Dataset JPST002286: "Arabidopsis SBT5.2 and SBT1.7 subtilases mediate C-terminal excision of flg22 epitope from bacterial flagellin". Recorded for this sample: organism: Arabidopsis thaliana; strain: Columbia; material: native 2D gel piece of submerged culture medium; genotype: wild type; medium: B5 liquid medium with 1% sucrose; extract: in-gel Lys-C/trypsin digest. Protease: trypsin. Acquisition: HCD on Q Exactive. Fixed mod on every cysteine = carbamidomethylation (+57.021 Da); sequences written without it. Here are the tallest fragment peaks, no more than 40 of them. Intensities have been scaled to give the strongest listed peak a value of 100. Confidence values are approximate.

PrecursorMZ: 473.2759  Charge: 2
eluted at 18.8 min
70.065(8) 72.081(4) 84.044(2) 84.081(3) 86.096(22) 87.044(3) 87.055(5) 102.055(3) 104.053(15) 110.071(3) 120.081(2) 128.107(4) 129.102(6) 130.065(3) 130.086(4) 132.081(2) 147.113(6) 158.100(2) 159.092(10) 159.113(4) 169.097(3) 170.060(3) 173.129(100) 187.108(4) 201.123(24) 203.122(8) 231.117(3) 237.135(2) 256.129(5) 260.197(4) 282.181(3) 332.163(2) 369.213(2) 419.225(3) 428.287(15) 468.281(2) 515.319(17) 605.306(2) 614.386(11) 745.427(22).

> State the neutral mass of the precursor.
It is 944.537 Da, since (m/z − 1.00728) × 2 gives that value.

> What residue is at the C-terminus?
Lysine, symbol K.

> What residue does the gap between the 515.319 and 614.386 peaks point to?
Between the peaks lies a gap of 99.067, matching valine (V), for which the residue mass is 99.068.

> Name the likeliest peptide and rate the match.
SIMVSPALK
Confidence: almost certain, 99%
Lower-ranked matches: none

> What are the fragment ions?
a2	173.13
b2	201.12
y7	745.43
imm. L/I	86.10
y5	515.32
y4	428.29
imm. M	104.05
y6	614.39
MV-CO internal	203.12
imm. P	70.07
y1	147.11
y1-H2O	129.10
SPA internal	256.13
y2	260.20
VS internal	187.11
imm. V	72.08
VS-CO internal	159.11
y1-NH3	130.09
MV internal	231.12
PAL internal	282.18
imm. K-NH3	84.08
PA internal	169.10
SPAL internal	369.21
b3	332.16